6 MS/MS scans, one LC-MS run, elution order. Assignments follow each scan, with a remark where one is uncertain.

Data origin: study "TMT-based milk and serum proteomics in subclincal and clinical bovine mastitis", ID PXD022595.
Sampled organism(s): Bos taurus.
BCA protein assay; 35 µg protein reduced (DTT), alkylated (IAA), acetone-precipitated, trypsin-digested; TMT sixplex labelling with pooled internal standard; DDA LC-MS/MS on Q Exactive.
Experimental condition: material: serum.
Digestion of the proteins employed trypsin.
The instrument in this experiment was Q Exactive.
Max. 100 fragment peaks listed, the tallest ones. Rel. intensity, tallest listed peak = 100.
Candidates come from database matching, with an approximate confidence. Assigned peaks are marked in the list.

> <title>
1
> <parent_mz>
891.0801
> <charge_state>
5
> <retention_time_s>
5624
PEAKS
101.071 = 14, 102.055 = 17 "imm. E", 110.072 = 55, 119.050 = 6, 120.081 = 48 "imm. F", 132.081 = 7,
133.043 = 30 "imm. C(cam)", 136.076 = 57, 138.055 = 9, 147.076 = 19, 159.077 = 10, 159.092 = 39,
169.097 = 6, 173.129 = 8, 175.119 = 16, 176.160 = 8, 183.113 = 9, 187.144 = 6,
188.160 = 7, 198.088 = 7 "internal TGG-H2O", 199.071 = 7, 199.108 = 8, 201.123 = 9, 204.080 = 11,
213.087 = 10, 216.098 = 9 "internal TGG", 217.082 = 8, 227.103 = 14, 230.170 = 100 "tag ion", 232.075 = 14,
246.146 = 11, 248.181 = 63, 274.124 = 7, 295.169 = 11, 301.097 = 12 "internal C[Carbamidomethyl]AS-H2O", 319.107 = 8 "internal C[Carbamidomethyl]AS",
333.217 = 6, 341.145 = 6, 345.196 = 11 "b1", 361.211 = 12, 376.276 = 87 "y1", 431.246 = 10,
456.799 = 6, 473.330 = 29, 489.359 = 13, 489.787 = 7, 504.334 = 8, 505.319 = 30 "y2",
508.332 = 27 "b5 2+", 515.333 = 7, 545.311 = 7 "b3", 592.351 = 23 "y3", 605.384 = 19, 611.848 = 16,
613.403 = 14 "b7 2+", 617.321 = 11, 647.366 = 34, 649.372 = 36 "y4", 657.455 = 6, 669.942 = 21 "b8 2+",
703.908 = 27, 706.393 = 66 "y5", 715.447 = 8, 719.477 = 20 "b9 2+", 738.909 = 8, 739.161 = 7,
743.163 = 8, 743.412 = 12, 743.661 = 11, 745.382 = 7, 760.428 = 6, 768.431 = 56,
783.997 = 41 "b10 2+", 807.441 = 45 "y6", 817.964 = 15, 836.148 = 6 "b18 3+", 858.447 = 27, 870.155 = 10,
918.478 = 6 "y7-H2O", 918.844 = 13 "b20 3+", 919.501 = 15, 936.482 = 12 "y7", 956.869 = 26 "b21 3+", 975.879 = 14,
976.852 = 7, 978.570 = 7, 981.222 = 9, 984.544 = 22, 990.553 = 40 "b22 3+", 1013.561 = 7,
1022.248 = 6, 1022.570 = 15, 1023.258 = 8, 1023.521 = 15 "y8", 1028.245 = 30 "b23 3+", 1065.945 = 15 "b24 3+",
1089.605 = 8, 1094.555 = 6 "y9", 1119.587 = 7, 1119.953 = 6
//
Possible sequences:
1) [TMT6plex]-DTVIK[TMT6plex]PLLVEPEGIEREETFNTLLC[Carbamidomethyl]ASETGGSEK[TMT6plex] isolated at M+2 (90%)
2) [TMT6plex]-DTVIK[TMT6plex]PLLVEPEGIEREETFN[Deamidated]TLLC[Carbamidomethyl]ASETGGSEK[TMT6plex] isolated at M+1 (10%)
Modified residues: a TMT 6/10/11-plex tag on the N-terminus, a TMT 6/10/11-plex tag on K5, carbamidomethylation on C25 and a TMT 6/10/11-plex tag on K34

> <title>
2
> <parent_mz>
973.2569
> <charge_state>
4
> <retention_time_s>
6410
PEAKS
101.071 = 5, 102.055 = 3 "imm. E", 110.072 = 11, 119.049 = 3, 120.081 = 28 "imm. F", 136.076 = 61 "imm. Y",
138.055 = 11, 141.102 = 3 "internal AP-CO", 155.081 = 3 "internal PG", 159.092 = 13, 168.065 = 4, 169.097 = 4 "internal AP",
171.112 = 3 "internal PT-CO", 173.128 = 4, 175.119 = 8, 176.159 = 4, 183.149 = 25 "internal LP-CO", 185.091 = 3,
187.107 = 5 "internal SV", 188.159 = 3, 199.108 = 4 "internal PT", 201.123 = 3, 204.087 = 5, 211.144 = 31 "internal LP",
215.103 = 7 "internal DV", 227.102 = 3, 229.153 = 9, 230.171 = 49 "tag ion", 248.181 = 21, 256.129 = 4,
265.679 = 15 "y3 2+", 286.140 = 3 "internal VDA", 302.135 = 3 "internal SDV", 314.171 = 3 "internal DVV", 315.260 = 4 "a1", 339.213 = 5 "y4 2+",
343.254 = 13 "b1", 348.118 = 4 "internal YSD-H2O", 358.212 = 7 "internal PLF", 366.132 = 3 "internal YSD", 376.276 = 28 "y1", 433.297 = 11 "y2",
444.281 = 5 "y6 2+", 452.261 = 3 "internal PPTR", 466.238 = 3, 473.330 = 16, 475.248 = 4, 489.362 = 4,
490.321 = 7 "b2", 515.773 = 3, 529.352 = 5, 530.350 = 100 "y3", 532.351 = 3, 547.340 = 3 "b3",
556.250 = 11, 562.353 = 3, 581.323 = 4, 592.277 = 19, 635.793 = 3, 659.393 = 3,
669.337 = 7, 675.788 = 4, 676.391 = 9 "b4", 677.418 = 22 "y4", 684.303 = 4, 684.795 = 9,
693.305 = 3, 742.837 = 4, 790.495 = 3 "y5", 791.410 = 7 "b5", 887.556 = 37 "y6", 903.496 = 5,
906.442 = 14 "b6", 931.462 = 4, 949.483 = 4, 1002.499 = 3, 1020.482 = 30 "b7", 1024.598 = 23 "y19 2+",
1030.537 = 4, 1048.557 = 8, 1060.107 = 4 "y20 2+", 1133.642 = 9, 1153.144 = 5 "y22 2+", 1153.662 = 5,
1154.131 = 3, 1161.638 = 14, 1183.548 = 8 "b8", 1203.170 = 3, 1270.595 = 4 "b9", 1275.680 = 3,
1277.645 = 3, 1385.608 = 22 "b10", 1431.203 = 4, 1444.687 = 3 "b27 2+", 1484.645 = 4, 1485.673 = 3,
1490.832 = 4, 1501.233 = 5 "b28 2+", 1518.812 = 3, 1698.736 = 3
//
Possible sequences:
1) [TMT6plex]-IFGEDDNYSDVVDAAPPTRPGAGAGSVLPLFPGK[TMT6plex] isolated at M+2 (99%)
Modified residues: a TMT 6/10/11-plex tag on the N-terminus and a TMT 6/10/11-plex tag on K34

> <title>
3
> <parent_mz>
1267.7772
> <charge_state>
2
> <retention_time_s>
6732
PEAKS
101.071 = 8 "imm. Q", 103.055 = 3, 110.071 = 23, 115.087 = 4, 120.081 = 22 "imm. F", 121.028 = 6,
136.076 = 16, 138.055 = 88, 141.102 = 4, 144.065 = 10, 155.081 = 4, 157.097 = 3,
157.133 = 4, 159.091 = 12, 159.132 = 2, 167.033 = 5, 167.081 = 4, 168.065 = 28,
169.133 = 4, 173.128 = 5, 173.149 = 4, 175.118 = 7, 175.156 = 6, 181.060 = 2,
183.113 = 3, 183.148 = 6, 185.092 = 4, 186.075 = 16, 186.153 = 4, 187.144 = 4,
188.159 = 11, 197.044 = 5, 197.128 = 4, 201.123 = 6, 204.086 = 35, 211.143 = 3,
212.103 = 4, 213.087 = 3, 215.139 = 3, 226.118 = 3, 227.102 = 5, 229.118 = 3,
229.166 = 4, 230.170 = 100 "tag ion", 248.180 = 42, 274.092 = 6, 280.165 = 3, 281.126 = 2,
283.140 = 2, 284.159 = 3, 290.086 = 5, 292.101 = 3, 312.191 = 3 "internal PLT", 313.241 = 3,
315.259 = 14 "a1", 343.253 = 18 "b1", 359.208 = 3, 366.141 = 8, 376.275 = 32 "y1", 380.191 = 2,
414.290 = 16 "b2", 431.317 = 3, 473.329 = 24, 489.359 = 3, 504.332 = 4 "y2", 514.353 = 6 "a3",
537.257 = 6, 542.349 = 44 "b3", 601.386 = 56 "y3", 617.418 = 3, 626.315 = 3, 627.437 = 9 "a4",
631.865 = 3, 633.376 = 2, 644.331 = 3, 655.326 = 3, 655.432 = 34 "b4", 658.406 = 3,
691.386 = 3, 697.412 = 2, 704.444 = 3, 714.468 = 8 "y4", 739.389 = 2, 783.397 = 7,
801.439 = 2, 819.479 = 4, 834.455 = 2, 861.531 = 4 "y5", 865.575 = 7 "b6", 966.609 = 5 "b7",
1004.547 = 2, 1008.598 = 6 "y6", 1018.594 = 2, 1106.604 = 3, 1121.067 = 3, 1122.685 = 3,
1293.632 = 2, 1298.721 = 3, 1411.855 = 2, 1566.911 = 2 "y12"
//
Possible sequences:
1) [TMT6plex]-IAQLPLTGSTSIIFFLPQK[TMT6plex] isolated at M+2 (90%)
Modified residues: a TMT 6/10/11-plex tag on the N-terminus and a TMT 6/10/11-plex tag on K19

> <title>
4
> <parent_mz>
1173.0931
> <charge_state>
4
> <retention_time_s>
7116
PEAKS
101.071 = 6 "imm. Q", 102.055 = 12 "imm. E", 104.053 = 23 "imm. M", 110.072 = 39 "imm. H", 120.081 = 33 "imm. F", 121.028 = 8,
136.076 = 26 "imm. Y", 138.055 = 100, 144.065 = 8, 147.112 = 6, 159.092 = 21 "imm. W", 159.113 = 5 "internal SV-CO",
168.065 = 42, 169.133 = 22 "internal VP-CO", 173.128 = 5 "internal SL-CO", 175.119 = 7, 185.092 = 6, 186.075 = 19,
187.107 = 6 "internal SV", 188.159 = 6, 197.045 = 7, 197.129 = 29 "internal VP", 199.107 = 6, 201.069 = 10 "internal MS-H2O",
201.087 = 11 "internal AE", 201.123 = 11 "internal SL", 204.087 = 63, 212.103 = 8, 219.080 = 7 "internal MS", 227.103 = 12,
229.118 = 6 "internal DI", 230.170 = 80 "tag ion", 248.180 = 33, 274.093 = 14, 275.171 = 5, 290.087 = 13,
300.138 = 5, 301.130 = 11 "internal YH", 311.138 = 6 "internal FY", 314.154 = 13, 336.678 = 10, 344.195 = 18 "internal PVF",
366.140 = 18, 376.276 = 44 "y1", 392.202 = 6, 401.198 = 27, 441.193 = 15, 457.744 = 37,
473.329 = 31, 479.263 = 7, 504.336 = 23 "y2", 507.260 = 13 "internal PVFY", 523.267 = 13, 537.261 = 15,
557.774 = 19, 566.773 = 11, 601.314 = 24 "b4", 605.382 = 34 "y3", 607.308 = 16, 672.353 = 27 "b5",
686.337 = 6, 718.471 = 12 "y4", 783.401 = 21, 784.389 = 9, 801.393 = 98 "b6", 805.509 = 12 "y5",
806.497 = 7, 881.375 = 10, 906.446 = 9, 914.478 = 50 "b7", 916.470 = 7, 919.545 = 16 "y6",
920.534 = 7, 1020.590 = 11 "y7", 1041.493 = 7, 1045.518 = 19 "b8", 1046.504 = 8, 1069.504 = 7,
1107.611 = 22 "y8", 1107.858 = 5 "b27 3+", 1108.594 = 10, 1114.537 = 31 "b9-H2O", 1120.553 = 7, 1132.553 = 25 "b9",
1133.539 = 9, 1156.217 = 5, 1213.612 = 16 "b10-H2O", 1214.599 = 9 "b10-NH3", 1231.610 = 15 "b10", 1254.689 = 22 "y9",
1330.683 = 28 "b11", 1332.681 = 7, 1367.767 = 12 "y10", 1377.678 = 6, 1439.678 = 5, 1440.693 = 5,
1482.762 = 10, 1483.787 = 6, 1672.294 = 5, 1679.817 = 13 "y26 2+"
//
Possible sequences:
1) [TMT6plex]-GNAEAELMSVVPVFYVYHYLEAGHNWDIFSTNSLTQK[TMT6plex] isolated at M+1 (75%)
2) [TMT6plex]-GNAEAELMSVVPVFYVYHYLEAGHN[Deamidated]WDIFSTNSLTQK[TMT6plex] (25%)

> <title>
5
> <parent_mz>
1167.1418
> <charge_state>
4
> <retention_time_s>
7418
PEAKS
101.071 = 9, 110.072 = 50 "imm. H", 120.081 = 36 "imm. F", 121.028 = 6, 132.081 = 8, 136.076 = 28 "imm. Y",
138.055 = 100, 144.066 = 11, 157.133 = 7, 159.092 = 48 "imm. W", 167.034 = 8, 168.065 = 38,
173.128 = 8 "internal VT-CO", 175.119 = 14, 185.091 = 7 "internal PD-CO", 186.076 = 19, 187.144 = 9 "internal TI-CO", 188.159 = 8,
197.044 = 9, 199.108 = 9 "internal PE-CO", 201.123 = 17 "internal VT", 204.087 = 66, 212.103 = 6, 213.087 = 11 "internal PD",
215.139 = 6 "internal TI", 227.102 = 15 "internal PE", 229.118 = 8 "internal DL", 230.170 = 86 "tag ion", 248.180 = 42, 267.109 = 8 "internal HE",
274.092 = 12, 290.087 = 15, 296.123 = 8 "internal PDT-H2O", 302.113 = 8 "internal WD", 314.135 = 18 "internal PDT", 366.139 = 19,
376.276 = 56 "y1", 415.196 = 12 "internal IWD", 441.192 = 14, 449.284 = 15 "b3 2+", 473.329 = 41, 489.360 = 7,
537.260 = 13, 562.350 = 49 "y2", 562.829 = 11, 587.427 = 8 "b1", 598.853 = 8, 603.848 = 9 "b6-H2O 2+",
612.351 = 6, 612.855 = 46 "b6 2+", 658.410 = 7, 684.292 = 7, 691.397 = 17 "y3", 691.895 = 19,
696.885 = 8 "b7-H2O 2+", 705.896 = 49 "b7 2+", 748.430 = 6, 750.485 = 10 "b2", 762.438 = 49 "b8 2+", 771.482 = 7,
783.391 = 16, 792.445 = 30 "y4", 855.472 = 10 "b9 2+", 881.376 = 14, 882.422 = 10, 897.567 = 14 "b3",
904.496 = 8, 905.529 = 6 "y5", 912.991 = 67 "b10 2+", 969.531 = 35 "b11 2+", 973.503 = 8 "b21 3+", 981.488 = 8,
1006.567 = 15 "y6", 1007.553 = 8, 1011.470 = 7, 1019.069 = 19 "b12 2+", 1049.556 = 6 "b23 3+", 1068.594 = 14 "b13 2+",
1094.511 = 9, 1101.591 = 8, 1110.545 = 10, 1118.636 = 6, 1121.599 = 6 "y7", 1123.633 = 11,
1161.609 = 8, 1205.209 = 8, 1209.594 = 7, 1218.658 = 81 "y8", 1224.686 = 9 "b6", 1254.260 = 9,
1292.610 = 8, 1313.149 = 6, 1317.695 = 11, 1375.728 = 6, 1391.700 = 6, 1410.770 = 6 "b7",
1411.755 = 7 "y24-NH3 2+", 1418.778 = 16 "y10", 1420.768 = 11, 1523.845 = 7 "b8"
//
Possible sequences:
1) [TMT6plex]-K[TMT6plex]YFPETWIWDLVVVSSSGVHEVEVTVPDTITEWK[TMT6plex] isolated at M+2 (90%)
Modified residues: a TMT 6/10/11-plex tag on the N-terminus, a TMT 6/10/11-plex tag on K1 and a TMT 6/10/11-plex tag on K34

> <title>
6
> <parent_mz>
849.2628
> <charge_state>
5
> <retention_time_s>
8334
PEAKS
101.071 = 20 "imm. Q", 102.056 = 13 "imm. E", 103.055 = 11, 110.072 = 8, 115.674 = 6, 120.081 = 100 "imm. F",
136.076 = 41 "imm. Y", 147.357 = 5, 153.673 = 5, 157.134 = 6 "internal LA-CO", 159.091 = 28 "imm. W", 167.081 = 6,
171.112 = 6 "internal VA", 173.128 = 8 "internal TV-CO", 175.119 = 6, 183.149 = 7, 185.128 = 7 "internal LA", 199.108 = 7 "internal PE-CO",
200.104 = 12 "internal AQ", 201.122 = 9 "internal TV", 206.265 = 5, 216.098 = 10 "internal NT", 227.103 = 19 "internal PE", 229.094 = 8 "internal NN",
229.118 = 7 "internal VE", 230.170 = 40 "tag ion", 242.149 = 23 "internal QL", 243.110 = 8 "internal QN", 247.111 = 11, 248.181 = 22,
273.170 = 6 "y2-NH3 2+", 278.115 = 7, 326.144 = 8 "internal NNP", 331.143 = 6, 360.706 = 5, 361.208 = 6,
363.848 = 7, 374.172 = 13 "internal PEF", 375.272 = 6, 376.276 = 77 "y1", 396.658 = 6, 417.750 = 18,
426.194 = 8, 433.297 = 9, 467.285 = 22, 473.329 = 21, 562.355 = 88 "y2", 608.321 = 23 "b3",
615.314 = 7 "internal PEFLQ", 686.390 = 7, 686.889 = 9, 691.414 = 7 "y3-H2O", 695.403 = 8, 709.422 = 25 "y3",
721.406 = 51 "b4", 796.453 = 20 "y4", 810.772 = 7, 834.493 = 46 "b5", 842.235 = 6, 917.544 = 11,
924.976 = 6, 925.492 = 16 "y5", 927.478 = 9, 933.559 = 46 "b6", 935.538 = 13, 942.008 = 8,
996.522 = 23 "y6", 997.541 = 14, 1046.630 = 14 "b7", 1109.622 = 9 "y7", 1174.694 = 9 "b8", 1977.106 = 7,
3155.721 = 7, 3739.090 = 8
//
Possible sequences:
1) [TMT6plex]-SYQLLVLQNTVEVAQFINNNPEFLQLAESFWK[TMT6plex] isolated at M+1 (80%)